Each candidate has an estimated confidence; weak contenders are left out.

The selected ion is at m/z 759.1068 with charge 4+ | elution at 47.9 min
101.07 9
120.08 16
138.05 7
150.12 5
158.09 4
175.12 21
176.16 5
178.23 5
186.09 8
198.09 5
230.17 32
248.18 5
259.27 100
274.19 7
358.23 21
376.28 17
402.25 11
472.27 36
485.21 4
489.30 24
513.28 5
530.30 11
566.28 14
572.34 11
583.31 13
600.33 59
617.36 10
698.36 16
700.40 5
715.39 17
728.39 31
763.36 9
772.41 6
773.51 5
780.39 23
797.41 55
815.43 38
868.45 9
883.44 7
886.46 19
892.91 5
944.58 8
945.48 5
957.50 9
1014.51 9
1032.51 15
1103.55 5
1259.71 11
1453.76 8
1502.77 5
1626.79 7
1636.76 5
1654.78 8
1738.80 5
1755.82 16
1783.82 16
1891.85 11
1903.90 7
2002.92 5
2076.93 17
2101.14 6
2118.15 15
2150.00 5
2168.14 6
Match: (tmt)-QNQQSAAGQGQFGTEFASETNAQQVR + a sodium ion in place of a proton (+21.982 Da) (site open) (confidence 0.90)
Species: Bacillus subtilis
Observed mass: 3032.398 Da
Peaks accounted for:
- 600.33: b3
- 797.41: b5-H2O
- 815.43: b5
- 472.27: b2
- 230.17: whole tag
- 728.39: b4
- 175.12: y1
- 358.23: b1
- 886.46: b6
- 715.39: y6
- 2076.93: y19
- 698.36: y6-NH3
- 1783.82: b15
- 120.08: Imm-F
- 1755.82: a15
- 1032.51: y9
- 583.31: b3-NH3
- 530.30: y4
- 402.25: y3
- 572.34: a3
- 1891.85: y17
- 957.50: b7
- 1014.51: b8
- 101.07: Imm-Q
- 868.45: b6-H2O
- 186.09: int. GQ
- 274.19: y2
- 513.28: y4-NH3
- 700.40: a4
- 945.48: y8
- 1103.55: y10
- 158.09: y1-NH3

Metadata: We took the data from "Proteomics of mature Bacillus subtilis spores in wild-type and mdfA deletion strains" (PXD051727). The sample comes from Bacillus subtilis PY79. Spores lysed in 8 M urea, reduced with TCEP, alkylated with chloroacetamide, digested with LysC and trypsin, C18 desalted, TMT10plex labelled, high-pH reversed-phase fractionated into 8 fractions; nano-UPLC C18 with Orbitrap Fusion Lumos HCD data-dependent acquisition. Sample details: strain: PY79; material: mature spores; extract: high pH reversed-phase peptide fraction; fraction: 2. Proteolytic enzyme: trypsin.